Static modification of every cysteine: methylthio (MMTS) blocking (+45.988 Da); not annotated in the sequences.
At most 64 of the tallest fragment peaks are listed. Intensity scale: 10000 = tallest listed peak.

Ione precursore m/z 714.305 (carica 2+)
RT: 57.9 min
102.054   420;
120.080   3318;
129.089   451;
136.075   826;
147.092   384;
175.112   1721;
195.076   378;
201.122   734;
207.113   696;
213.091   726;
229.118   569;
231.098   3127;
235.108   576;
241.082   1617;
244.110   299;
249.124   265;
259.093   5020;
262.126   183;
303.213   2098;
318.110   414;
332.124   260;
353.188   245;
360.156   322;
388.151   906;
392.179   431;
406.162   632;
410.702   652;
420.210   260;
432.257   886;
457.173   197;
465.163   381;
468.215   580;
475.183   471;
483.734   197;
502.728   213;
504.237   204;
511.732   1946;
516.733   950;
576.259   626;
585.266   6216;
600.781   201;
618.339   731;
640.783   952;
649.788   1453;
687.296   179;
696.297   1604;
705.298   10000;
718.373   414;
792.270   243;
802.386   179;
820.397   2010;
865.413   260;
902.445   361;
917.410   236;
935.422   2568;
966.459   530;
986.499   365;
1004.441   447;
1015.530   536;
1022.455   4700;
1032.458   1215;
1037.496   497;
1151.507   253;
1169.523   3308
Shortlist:
1. EEFSDDSWEKR (very strong)
Modified residues: none; Chemical formula: C61H86N16O24; Theoretical neutral mass: 1426.6001 Da; Matched intensity: 78%; Taxon: Heligmosomoides polygyrus; Measured neutral mass: 1426.595 Da
What each peak is: y2 (303.213); y3 (432.257); y4 (618.339); y5 2+ (353.188); y6 (820.397); y6 2+ (410.702); y7 (935.422); y7 2+ (468.215); y8 (1022.455); y8 2+ (511.732); y9 (1169.523); y9 2+ (585.266); y10 2+ (649.788); b2 (259.093); b3 (406.162); y6-H2O (802.386); y7-H2O (917.410); y8-H2O (1004.441); y8-H2O 2+ (502.728); y9-H2O (1151.507); y9-H2O 2+ (576.259); y10-H2O 2+ (640.783); b2-H2O (241.082); b3-H2O (388.151); b4-H2O (475.183); b7-H2O (792.270); a1 (102.054); a2 (231.098); parent-H2O 2+ (705.298); FS-CO internal (207.113); FS internal (235.108); FSDD internal (465.163); immonium F (120.080)

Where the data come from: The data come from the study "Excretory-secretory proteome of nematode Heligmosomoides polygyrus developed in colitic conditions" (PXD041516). Derived from Heligmosomoides polygyrus bakeri. Sample details: material: excretory-secretory products; time: L4 stage (6 days post infection). Cleavage enzyme: trypsin. Acquisition was done on LTQ Orbitrap Elite.